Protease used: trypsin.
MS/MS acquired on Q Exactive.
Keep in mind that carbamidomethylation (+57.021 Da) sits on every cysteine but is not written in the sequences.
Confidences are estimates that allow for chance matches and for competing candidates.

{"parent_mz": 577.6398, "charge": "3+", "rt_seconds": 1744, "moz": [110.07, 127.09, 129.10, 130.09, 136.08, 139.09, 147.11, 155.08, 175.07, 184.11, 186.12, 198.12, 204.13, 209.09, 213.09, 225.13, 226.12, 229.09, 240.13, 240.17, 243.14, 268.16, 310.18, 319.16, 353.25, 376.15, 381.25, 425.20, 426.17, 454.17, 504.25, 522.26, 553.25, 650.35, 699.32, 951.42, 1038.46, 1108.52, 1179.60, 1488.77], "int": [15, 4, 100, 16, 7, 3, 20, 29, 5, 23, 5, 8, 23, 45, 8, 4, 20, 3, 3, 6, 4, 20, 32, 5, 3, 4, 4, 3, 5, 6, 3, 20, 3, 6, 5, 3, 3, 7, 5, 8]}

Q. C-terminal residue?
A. Lysine [K].

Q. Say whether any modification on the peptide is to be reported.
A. Modifications to report: none.

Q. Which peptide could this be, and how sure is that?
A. NKPGILNNTEKPDYK
Assignment confidence: 99%

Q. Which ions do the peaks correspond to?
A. 129.10 -> y1-H2O+ | 130.09 -> y1-NH3+ | 136.08 -> Y immonium | 147.11 -> y1+ | 225.13 -> b2-H2O+ | 226.12 -> b2-NH3+ | 243.14 -> b2+ | 268.16 -> int PGI | 310.18 -> y2+ | 376.15 -> int PDY | 381.25 -> int PGIL | 425.20 -> y3+ | 504.25 -> y4-H2O+ | 522.26 -> y4+ | 650.35 -> y5+ | 1108.52 -> y9+ | 1488.77 -> y13+

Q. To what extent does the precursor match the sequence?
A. Theoretical m/z = 577.6406, thus error = -1.3 ppm.

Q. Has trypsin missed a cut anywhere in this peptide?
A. None.

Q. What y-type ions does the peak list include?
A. y1, y2, y3, y4, y5, y9 and y13.